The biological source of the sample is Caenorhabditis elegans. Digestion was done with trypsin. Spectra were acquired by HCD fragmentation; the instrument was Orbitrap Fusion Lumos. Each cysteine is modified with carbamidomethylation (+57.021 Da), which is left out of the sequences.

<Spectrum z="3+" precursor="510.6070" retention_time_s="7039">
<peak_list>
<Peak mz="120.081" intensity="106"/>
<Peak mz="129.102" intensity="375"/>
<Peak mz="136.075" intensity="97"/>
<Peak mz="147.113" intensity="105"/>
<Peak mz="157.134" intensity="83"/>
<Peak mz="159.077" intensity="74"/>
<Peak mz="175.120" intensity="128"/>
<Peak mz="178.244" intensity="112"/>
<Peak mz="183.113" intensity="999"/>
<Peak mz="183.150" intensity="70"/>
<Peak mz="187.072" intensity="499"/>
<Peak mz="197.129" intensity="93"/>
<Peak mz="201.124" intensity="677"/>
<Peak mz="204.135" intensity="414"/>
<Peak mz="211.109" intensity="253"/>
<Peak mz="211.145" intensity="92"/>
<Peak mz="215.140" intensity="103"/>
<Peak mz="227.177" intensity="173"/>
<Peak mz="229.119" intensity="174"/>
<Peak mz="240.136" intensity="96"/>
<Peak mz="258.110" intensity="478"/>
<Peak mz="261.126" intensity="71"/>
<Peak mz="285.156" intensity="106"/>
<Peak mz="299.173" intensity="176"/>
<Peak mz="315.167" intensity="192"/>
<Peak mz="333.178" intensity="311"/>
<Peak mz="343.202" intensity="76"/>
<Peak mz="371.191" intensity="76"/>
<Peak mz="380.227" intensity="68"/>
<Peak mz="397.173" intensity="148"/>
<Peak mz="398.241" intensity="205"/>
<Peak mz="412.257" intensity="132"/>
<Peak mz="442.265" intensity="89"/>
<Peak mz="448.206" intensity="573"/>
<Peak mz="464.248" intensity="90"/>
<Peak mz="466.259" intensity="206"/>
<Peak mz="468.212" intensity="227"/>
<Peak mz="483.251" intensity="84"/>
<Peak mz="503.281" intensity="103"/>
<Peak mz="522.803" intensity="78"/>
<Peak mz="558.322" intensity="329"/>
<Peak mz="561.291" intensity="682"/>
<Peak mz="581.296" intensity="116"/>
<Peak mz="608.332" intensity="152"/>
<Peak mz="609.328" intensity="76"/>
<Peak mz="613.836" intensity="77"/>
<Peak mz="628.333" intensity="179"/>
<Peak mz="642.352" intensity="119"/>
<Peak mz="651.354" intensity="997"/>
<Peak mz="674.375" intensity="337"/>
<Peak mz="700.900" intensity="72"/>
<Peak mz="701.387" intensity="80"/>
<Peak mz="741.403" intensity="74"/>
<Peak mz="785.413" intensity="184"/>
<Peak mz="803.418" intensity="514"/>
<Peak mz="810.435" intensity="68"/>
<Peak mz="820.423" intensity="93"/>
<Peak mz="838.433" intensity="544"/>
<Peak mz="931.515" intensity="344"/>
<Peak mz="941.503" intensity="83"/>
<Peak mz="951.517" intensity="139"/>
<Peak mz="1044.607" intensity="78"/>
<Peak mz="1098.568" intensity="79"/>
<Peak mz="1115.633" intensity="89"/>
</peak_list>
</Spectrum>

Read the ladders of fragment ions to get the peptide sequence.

Neutral mass 1528.799 Da (precursor m/z 510.6070, 3+).

Take water plus a proton (19.018) as the start and read the y series from the C-terminus:
y1 147.113: +128.095 = K
y2 204.135: +57.022 = G
y3 333.178: +129.043 = E
y4 448.206: +115.028 = D
y5 561.291: +113.085 = L/I
y6 674.375: +113.084 = L/I
y7 803.418: +129.043 = E
y8 931.515: +128.097 = K
y9 1044.607: +113.092 = L/I
y10 1115.633: +71.026 = A
The whole peptide (MH+) lies 414.17 above the last y ion, matching a gap, not read here

Sequence with mass gaps: (414.17 Da)ALKELLDEGK. Mass does not tell L from I, so L stands for either.

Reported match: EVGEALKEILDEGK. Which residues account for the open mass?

Gap 414.17 -> EVGE (414.175)
Whole peptide: calculated 1528.798 Da, measured 1528.799.

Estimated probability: 99%
Annotated peaks:
y1	147.113
y2	204.135
y3	333.178
y4	448.206
y5	561.291
y6	674.375
y7	803.418
y8	931.515
y8++	466.259
y9	1044.607
y9++	522.803
y10	1115.633
y10++	558.322
y12++	651.354
b2	229.119
y1-H2O	129.102
y3-H2O	315.167
y7-H2O	785.413
y11-H2O++	613.836
y12-H2O++	642.352
b2-H2O	211.109
b4-H2O	397.173
b5-H2O	468.212
b6-H2O	581.296
b8-H2O	838.433
b9-H2O	951.517
a2	201.124
internal-GE-CO	159.077
internal-GE	187.072
internal-IL	227.177
internal-GEA	258.110
internal-GEAL	371.191
internal-EALK	442.265